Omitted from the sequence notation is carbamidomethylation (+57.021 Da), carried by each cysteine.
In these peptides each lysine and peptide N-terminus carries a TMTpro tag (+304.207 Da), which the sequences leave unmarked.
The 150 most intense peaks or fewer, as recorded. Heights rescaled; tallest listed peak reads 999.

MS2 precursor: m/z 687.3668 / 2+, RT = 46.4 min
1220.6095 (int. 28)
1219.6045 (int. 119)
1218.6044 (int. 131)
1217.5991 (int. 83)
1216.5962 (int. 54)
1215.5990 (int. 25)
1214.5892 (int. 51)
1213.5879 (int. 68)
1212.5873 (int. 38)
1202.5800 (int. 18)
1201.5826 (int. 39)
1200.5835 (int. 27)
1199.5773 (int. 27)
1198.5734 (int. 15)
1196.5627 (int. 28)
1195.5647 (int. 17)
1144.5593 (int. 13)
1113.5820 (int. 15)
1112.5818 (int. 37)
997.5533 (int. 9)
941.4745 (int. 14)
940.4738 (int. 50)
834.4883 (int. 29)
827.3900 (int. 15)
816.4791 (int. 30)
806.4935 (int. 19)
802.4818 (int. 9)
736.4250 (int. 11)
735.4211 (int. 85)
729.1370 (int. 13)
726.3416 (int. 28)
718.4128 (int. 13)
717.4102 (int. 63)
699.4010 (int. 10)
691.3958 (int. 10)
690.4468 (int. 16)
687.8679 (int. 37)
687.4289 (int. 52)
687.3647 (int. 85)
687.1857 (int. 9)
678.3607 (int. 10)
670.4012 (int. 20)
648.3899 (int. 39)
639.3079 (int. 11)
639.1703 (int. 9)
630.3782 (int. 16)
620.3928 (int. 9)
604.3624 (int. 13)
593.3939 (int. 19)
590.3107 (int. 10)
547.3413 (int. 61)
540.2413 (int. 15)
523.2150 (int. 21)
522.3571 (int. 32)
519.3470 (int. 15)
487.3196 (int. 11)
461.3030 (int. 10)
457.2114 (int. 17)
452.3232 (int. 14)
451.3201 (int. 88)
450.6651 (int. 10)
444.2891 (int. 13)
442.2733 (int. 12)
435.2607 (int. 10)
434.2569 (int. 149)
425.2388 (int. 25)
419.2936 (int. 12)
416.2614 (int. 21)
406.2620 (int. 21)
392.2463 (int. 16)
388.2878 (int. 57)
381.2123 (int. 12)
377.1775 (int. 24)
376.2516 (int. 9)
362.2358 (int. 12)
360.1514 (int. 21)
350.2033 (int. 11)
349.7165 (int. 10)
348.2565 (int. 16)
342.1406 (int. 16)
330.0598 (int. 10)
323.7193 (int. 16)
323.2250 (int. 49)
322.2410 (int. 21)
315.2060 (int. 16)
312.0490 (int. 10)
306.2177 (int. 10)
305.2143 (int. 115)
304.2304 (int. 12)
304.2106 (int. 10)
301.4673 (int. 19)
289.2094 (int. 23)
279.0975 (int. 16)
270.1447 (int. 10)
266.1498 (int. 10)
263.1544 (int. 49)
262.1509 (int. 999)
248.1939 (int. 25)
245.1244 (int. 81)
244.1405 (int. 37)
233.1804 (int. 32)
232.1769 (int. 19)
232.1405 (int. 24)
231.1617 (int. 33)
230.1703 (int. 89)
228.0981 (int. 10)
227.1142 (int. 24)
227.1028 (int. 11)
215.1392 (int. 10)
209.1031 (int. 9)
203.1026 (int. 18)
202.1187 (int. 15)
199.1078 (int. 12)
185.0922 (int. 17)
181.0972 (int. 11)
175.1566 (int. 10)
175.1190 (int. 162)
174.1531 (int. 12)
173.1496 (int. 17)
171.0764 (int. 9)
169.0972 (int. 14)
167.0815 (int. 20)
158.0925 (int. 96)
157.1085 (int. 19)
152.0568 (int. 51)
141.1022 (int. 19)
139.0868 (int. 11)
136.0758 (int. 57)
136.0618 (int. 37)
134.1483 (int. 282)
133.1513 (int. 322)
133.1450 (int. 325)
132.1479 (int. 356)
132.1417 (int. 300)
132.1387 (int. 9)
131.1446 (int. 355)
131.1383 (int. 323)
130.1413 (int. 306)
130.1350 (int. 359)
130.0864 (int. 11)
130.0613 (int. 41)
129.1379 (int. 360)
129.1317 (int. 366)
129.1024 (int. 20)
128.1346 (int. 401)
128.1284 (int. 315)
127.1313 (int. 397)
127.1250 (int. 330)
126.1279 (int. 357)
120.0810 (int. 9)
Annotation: 175.1190 is y1 +R, 262.1509 is y2 +S, 377.1775 is y3 +D, 540.2413 is y4 +Y, 639.3079 is y5 +V, 726.3416 is y6 +S, 827.3900 is y7 +T, 940.4738 is y8 +L, 434.2569 is b1 +E, 547.3413 is b2 +L, 648.3899 is b3 +T, 735.4211 is b4 +S, 834.4883 is b5 +V, 997.5533 is b6 +Y, 1112.5818 is b7 +D, 157.1085 is y1-H2O, 158.0925 is y1-NH3, 244.1405 is y2-H2O, 245.1244 is y2-NH3, 360.1514 is y3-NH3, 523.2150 is y4-NH3, 630.3782 is b3-H2O, 717.4102 is b4-H2O, 816.4791 is b5-H2O, 406.2620 is a1, 519.3470 is a2, 620.3928 is a3, 806.4935 is a5, 678.3607 is parent-H2O 2+, 687.3647 is parent 2+, 215.1392 is int(LT), 279.0975 is int(YD), 136.0758 is Y immonium, 305.2143 is tag ion, 126.1279 is reporter ion, 127.1250 is reporter ion, 127.1313 is reporter ion, 128.1284 is reporter ion, 128.1346 is reporter ion, 129.1317 is reporter ion, 129.1379 is reporter ion, 130.1350 is reporter ion, 130.1413 is reporter ion, 131.1383 is reporter ion, 131.1446 is reporter ion, 132.1387 is reporter ion, 132.1417 is reporter ion, 132.1479 is reporter ion, 133.1450 is reporter ion, 133.1513 is reporter ion, 134.1483 is reporter ion, 263.1544 is y2 13C, 306.2177 is tag ion 13C, 435.2607 is b1 13C, 687.8679 is parent 2+ 13C, 718.4128 is b4-H2O 13C, 736.4250 is b4 13C, 941.4745 is y8 13C, 1113.5820 is b7 13C
Best candidate: ELTSVYDSR
Match probability: 0.99
Could also be: n/a
Mods: only the fixed ones
Chemical formula: C53[13C]7H97N13[15N]2O21
Monoisotopic mass: 1372.7159 Da
Matched intensity: 78%
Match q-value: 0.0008
From protein: Sentrin-specific protease 1 (Senp1, P59110)
Neutral mass: 1372.719 Da

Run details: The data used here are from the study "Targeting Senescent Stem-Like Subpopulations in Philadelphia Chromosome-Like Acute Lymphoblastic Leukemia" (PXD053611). The biological source of the sample is Mus musculus. Peptides were produced with trypsin as the protease. Instrument = Q Exactive HF; fragmentation = HCD.